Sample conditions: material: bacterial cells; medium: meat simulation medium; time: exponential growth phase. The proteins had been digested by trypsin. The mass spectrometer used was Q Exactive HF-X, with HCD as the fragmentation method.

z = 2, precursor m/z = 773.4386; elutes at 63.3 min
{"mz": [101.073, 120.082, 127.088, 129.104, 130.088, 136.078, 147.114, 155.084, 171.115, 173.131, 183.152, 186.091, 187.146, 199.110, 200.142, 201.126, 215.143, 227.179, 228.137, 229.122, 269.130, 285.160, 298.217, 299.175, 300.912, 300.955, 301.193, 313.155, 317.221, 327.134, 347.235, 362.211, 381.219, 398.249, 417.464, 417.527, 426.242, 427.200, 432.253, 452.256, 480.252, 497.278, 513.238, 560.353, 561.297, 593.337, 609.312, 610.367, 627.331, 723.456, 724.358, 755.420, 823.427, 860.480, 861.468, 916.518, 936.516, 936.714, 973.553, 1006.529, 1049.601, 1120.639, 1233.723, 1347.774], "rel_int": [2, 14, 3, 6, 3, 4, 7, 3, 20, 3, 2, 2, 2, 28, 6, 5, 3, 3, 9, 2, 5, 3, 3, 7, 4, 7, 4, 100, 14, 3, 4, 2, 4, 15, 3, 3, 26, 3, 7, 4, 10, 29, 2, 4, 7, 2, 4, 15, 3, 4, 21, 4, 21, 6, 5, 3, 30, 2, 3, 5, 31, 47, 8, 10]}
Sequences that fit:
1) (+26)-TANIALLVYEDGIK (prob. 85%)
2) anything else (prob. 15%)
Modified residues: an acetaldehyde adduct on the N-terminus; Bond coverage: 11 of 13; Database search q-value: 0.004; Protein match: Large ribosomal subunit protein uL2 (rplB, A0AB35G078); Protein positions: 88-101; Species: Leuconostoc gelidum; Neutral mass: 1544.863 Da; Order taken from the database: T1-A2, G12-I13
Peak identities:
| m/z | ion |
|---|---|
| 313.155 | b3 |
| 1120.639 | y10 |
| 1049.601 | y9 |
| 936.516 | y8 |
| 497.278 | b5 |
| 199.110 | b2 |
| 426.242 | b4 |
| 724.358 | y6 |
| 823.427 | y7 |
| 171.115 | a2 |
| 610.367 | b6 |
| 317.221 | y3 |
| 480.252 | b5-NH3 |
| 1347.774 | y12 |
| 228.137 | NI internal |
| 1233.723 | y11 |
| 147.114 | y1 |
| 432.253 | y4 |
| 299.175 | ANI internal |
| 561.297 | y5 |
| 129.104 | y1-H2O |
| 200.142 | NI-CO internal |
| 136.078 | imm. Y |
| 723.456 | b7 |
| 130.088 | y1-NH3 |
| 298.217 | IAL internal |
| 285.160 | a3 |
| 227.179 | LL internal |
| 593.337 | b6-NH3 |
| 186.091 | AN internal |